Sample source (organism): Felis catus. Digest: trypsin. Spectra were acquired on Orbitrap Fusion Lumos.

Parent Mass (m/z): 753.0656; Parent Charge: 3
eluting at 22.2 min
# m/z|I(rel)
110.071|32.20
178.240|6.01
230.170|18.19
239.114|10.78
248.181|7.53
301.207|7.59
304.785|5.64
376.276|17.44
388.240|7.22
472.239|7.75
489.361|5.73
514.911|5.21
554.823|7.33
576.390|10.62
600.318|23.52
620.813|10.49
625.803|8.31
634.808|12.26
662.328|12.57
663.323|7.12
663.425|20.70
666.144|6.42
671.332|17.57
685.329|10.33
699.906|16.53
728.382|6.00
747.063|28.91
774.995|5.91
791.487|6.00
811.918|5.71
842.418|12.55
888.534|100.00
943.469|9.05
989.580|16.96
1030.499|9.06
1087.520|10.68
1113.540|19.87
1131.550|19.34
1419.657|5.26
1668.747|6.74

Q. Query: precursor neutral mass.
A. 2256.175 Da, the result of (m/z minus 1.00728) times 3.

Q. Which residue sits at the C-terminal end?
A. K (lysine).

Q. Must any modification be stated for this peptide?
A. Yes. Modification entry: a TMT 6/10/11-plex tag on the N-terminus and a TMT 6/10/11-plex tag on K17.

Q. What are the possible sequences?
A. [TMT6plex]-ASPDQNTSTHTPQSSLK[TMT6plex]
Probability correct: 99%
Competing matches: none

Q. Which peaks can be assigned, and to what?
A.
888.534: y6
110.071: immonium H
747.063: precursor-H2O+++
600.318: b4
663.425: y4
1113.540: b9-H2O
1131.550: b9
230.170: whole tag
376.276: y1
989.580: y7
842.418: b6
634.808: b10++
239.114: internal-TH
576.390: y3
685.329: b11++
1030.499: b8
943.469: b7
625.803: b10-H2O++
301.207: b1
554.823: y8-H2O++
388.240: b2
728.382: b5
791.487: y5
489.361: y2

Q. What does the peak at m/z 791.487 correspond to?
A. The peak at m/z 791.487 is assigned to y5, which represents the last 5 residues (QSSLK), charge 1+.

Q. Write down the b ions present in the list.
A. b1, b2, b4, b5, b6, b7, b8, b9, b10 and b11.